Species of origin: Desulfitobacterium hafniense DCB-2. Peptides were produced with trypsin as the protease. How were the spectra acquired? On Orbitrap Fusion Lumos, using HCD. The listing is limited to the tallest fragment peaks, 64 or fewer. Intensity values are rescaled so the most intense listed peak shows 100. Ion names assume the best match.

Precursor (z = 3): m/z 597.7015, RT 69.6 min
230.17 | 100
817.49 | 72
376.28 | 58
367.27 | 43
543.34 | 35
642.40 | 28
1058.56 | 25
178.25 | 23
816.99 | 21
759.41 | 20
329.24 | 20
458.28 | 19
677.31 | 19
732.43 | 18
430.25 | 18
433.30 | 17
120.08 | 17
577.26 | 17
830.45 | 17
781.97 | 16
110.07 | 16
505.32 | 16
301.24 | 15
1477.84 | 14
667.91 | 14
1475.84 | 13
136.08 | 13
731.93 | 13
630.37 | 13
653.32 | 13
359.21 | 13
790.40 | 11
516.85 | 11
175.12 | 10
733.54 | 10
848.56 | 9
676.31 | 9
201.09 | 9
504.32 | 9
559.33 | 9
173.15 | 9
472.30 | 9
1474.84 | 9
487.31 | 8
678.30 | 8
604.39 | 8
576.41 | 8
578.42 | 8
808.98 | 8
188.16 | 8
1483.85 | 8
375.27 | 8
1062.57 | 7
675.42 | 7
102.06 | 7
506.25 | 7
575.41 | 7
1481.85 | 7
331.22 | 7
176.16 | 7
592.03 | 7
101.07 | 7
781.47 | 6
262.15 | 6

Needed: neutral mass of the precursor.
Evaluating 3 × (m/z − 1.00728) gives 1790.083 Da.

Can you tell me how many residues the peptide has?
Residues: 10.

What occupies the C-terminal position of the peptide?
Lysine, K.

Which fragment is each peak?
376.28 [y1], 733.54 [y2], 367.27 [y2^2], 848.56 [y3], 516.85 [y5^2], 731.93 [y9^2], 329.24 [b1], 458.28 [b2], 559.33 [b3], 630.37 [b4], 759.41 [b5], 830.45 [b6], 1058.56 [b8], 301.24 [a1], 102.06 [Imm-E], 230.17 [intact tag], 732.43 [y9^2 M+1]

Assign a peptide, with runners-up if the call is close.
(+229.16)-VETAEAIN(+0.98)K(+229.16)K(+229.16)
Conf.: 99%
Other possibilities: none found

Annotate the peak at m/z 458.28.
For m/z 458.28, the assignment is b2: the first 2 residues (VE), charge 1+.

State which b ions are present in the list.
b1, b2, b3, b4, b5, b6 and b8.

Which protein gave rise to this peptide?
Putative cell wall binding repeat 2-containing protein (Dhaf_4483, B8FWI6), residues 139 to 148.

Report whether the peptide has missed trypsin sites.
1 skipped, after K9.